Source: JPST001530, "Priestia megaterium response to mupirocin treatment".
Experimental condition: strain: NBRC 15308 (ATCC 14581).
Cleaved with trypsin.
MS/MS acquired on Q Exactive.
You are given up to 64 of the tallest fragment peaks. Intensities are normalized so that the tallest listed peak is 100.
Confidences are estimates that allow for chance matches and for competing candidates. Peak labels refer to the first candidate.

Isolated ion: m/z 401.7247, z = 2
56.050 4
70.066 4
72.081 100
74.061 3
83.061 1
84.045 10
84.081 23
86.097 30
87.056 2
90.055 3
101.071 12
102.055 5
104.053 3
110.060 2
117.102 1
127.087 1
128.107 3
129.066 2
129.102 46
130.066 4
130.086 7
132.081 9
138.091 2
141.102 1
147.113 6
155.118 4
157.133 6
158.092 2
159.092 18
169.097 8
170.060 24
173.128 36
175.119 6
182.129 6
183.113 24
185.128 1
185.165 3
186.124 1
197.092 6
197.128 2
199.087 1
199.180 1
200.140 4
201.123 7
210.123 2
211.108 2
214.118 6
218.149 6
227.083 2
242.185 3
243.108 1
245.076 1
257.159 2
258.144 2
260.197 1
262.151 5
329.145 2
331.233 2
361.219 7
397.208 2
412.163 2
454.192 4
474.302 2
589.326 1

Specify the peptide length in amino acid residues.
7 residues long.

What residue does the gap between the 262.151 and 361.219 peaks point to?
The residue matching the gap of 99.068 is valine (V), residue mass 99.068.

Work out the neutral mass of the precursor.
By the relation M = (m/z − 1.00728) × 2, M is 801.435 Da.

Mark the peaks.
175.12 = y1 | 262.15 = y2 | 361.22 = y3 | 474.30 = y4 | 589.33 = y5 | 214.12 = b2 | 329.15 = b3 | 158.09 = y1-NH3 | 197.09 = b2-NH3 | 186.12 = a2 | 72.08 = imm V | 86.10 = imm L/I | 87.06 = imm N

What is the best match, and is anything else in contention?
VNDLVSR
Reliability: near certain

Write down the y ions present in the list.
y1, y2, y3, y4 and y5.

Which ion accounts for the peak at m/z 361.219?
The signal at m/z 361.219 corresponds to y3, namely the last 3 residues (VSR), charge 1+.